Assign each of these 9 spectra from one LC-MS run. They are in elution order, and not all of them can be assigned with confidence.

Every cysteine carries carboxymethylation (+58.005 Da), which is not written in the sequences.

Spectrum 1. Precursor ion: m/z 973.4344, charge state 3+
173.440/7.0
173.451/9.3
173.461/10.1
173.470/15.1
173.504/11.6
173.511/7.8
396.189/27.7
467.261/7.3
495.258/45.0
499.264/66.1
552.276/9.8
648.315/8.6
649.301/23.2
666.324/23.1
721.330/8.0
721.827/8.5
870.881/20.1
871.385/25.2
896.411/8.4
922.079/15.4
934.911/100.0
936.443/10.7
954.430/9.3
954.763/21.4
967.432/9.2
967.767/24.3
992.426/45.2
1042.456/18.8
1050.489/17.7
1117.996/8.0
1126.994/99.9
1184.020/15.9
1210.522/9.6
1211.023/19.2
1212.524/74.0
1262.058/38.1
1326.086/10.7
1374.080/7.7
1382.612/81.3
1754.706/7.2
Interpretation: unknown

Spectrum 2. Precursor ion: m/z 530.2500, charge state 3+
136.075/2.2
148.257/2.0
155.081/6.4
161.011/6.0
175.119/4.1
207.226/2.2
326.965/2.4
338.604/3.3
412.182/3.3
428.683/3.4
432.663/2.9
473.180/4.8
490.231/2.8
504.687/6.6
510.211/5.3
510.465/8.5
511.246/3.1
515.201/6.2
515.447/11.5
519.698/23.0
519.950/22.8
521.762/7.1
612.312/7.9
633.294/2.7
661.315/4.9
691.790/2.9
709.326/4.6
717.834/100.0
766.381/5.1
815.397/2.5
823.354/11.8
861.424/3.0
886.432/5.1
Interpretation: unknown

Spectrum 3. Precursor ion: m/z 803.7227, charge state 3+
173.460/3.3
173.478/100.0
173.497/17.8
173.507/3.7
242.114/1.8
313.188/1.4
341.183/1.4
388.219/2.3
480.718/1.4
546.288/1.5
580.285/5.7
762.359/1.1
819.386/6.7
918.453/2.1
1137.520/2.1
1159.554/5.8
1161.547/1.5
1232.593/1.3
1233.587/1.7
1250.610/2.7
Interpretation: not identified

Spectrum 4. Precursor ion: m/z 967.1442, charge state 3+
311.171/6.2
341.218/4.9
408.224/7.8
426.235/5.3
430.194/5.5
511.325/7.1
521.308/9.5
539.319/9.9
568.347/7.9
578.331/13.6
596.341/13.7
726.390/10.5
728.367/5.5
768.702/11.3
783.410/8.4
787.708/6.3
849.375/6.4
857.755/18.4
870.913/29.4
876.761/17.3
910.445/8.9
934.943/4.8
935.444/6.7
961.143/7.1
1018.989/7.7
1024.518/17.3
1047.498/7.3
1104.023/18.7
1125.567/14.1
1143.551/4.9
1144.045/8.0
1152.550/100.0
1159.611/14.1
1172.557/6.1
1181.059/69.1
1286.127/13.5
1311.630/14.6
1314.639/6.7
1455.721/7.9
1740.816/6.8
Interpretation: unknown

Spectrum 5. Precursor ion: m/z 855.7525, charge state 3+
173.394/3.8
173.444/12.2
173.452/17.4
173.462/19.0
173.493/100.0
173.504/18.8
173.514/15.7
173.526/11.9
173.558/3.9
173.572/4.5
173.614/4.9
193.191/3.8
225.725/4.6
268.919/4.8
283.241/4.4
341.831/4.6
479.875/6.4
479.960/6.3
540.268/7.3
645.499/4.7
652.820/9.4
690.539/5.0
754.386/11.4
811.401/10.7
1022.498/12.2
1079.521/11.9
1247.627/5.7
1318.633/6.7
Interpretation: none found

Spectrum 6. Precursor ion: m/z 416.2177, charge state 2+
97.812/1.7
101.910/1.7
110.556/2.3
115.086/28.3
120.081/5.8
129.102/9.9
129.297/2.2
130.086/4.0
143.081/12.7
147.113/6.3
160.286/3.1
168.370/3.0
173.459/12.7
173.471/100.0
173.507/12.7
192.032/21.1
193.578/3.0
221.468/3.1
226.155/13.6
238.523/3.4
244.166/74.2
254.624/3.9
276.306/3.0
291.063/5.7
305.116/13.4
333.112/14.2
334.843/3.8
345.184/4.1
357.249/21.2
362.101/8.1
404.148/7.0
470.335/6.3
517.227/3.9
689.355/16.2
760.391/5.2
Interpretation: ALECLPK - 0.75
Fragment annotation: 129.102 = y1-18; 130.086 = y1-17; 147.113 = y1; 226.155 = y2-18; 244.166 = y2; 357.249 = y3; 404.148 = internal LEC; 760.391 = y6

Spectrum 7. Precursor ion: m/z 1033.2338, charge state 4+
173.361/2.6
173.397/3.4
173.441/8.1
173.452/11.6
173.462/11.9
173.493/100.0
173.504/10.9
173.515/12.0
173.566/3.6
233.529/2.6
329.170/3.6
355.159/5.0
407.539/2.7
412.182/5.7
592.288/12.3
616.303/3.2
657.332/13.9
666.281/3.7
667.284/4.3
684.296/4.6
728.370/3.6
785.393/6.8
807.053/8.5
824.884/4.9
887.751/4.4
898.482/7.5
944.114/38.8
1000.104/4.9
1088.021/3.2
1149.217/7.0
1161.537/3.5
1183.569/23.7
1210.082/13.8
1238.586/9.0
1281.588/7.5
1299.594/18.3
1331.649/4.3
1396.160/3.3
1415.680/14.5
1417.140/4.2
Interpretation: none found

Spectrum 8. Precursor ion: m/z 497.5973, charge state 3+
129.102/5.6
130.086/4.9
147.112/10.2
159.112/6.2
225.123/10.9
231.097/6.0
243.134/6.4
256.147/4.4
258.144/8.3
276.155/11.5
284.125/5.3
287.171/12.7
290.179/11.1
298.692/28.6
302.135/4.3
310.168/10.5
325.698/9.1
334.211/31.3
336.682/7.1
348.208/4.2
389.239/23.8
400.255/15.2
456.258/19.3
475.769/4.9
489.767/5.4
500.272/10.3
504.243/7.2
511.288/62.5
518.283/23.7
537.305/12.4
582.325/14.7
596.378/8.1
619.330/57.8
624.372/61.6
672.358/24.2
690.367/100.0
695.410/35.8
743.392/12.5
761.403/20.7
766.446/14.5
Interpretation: not identified

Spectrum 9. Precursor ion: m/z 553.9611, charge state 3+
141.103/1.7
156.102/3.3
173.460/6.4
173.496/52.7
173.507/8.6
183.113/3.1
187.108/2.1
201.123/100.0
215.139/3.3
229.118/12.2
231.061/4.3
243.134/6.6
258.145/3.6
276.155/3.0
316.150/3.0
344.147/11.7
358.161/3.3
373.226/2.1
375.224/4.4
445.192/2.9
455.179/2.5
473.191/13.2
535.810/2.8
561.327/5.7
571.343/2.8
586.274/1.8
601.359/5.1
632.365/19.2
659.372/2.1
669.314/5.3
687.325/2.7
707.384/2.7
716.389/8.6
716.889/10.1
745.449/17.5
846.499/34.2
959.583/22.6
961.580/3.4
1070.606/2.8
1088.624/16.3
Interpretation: no confident match

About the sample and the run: This one is from Sus scrofa. Conditions of this sample: material: vocal fold; treatment: native (not decellularized). Protease for the digest: trypsin. Instrument used: Orbitrap Fusion.